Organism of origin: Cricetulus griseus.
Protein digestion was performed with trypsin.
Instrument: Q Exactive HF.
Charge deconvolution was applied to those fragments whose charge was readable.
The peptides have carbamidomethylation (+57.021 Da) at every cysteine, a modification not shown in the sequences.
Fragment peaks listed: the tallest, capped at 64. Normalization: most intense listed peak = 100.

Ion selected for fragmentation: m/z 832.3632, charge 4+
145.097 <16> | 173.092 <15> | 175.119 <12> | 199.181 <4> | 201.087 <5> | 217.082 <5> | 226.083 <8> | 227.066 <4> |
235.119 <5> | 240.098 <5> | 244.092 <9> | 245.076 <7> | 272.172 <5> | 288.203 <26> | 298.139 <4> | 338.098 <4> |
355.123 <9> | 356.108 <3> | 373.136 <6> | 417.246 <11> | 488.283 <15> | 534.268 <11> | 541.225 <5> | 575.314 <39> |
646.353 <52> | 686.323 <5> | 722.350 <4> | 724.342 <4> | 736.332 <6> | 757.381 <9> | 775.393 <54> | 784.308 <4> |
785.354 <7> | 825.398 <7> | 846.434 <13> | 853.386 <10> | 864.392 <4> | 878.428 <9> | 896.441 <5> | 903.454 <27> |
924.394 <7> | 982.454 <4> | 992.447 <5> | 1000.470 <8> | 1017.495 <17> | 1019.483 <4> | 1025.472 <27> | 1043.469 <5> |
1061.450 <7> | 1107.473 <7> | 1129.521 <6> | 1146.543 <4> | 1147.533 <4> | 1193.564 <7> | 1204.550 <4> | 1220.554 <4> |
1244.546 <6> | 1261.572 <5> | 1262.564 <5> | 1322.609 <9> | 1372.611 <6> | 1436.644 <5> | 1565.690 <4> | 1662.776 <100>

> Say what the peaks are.
175.119 → y1 +R
288.203 → y2 +L
417.246 → y3 +E
488.283 → y4 +A
575.314 → y5 +S
646.353 → y6 +A
775.393 → y7 +E
846.434 → y8 +A
903.454 → y9 +G
1017.495 → y10 +N
1146.543 → y11 +E
1261.572 → y12 +D
173.092 → b2 +TA
825.398 → b8
1025.472 → b10 +AE
1193.564 → b12 +PA
1322.609 → b13 +E
1436.644 → b14 +N
1565.690 → b15 +E
757.381 → y7-H2O
1000.470 → y10-NH3
1129.521 → y11-NH3
1244.546 → y12-NH3
1372.611 → y13-NH3
878.428 → b9-H2O
145.097 → a2
201.087 → int. AE
217.082 → int. DE-CO
226.083 → int. EN-H2O
227.066 → int. DE-H2O
235.119 → int. PH
244.092 → int. EN
245.076 → int. DE
298.139 → int. AEP
355.123 → int. ENE-H2O
373.136 → int. ENE
534.268 → int. PHVAE
541.225 → int. PAENE

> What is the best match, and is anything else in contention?
TAMSTPHVAEPAENEQDEQDENGAEASAELR
Confidence in the match: firm

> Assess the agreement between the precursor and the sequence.
The error is -1.2 ppm, given a calculated m/z of 832.3642.

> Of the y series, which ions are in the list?
y1, y2, y3, y4, y5, y6, y7, y8, y9, y10, y11 and y12.